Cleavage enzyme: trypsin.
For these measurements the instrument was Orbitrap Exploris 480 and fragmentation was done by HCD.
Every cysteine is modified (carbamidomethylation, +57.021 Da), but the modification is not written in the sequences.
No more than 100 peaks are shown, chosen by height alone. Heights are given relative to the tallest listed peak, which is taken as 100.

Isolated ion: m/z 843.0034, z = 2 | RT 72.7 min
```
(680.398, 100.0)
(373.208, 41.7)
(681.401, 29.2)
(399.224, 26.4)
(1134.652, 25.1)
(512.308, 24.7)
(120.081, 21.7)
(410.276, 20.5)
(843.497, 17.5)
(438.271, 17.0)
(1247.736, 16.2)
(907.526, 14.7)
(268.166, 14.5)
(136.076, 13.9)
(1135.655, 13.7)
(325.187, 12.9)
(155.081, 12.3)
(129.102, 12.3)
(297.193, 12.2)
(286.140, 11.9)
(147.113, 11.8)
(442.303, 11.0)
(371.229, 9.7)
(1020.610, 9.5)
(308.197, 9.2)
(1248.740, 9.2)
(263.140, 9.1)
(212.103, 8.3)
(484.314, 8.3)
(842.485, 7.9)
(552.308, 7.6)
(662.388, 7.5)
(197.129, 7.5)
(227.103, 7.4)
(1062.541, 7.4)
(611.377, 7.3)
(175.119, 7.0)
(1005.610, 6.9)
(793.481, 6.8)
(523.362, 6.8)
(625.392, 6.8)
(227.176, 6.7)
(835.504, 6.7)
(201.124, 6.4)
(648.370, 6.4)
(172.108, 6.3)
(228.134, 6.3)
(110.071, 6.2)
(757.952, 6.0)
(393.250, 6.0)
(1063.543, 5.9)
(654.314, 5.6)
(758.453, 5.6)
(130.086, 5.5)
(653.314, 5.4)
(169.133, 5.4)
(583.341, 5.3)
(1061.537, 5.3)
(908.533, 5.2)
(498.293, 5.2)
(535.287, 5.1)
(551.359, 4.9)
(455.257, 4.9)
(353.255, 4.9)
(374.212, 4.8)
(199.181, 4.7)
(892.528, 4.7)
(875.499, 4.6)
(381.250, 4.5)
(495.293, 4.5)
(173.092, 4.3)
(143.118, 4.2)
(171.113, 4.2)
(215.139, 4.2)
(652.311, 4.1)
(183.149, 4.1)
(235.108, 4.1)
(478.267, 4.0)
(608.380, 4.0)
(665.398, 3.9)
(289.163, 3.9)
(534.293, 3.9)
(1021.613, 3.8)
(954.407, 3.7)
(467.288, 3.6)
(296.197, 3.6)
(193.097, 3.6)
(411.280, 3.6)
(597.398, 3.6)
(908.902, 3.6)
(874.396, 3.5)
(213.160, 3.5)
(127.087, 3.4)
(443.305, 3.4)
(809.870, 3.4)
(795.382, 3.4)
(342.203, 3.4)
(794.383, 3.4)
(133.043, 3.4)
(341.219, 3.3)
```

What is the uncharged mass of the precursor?
From (m/z − 1.00728) × 2 we get 1683.992 Da.

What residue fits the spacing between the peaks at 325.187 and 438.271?
Between the peaks lies a gap of 113.084, matching leucine or isoleucine (L/I), for which the residue mass is 113.084.

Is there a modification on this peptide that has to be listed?
No modifications to list.

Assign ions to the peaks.
147.113 -> y1 +K, 373.208 -> y3 +PE, 583.341 -> y5 +PL, 680.398 -> y6 +P, 793.481 -> y7 +I, 907.526 -> y8 +N, 1020.610 -> y9 +I, 1134.652 -> y10 +N, 1247.736 -> y11 +I, 757.952 -> y14²⁺ +PGL, 171.113 -> b2 +LG, 268.166 -> b3 +P, 325.187 -> b4 +G, 438.271 -> b5 +L, 551.359 -> b6 +I, 665.398 -> b7 +N, 892.528 -> b9 +IN, 1005.610 -> b10 +I, 129.102 -> y1-H2O, 130.086 -> y1-NH3, 662.388 -> y6-H2O, 648.370 -> b7-NH3, 875.499 -> b9-NH3, 143.118 -> a2, 297.193 -> a4, 410.276 -> a5, 523.362 -> a6, 127.087 -> internal GP-CO, 155.081 -> internal GP, 199.181 -> internal LI-CO, 212.103 -> internal GPG, 227.103 -> internal PE, 227.176 -> internal LI, 228.134 -> internal IN, 308.197 -> internal IPP, 341.219 -> internal LIN, 381.250 -> internal PGLI, 495.293 -> internal PGLIN, 534.293 -> internal PPLPE, 608.380 -> internal PGLINI, 374.212 -> y3 13C, 411.280 -> a5 13C, 681.401 -> y6 13C, 758.453 -> y14²⁺ 13C, 908.533 -> y8 13C, 1021.613 -> y9 13C, 1135.655 -> y10 13C, 1248.740 -> y11 13C

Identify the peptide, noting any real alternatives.
LGPGLININIPPLPEK
Posterior probability: 0.99

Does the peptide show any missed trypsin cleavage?
There are none.